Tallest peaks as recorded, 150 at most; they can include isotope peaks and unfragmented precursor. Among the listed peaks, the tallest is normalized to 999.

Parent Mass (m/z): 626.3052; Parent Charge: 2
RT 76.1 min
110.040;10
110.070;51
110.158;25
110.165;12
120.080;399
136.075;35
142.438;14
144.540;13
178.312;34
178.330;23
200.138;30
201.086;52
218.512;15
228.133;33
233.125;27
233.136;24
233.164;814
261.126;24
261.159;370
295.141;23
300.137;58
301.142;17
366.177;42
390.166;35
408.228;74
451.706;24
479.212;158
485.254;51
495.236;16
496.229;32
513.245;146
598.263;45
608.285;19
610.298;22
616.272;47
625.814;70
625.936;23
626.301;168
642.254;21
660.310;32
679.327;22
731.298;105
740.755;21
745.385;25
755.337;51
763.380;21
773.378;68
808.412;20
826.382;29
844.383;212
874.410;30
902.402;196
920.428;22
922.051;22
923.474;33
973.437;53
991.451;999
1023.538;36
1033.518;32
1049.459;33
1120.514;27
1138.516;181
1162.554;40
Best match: LFFLDHPYEA
Match confidence: 99%
Elemental formula: C62H82N12O16 | Theoretical neutral mass: 1250.5972 Da | Observed mass: 1250.596 Da | Cleavage: one end was not made by the enzyme
Ion assignments:
mz,ion
110.070,H immonium
120.080,F immonium
136.075,Y immonium
201.086,y2-H2O
233.164,a2
261.159,b2
295.141,int(FF)
366.177,int(LDH)
390.166,int(PYE)
408.228,b3
479.212,y4
496.229,y8^2
513.245,int(FLDH)
598.263,y5-H2O
616.272,y5
626.301,p^2
731.298,y6
844.383,y7
973.437,y8-H2O
991.451,y8
1033.518,b8
1120.514,y9-H2O
1138.516,y9
1162.554,b9

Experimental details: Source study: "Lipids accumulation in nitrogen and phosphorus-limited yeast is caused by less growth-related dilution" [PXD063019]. Species in the dataset: Yarrowia lipolytica and Rhodotorula toruloides. Sample details: strain: IFO0880; material: cells; method: label-free data-dependent acquisition, Orbitrap Fusion Lumos. The protease here was trypsin. The peptide ions were fragmented by HCD.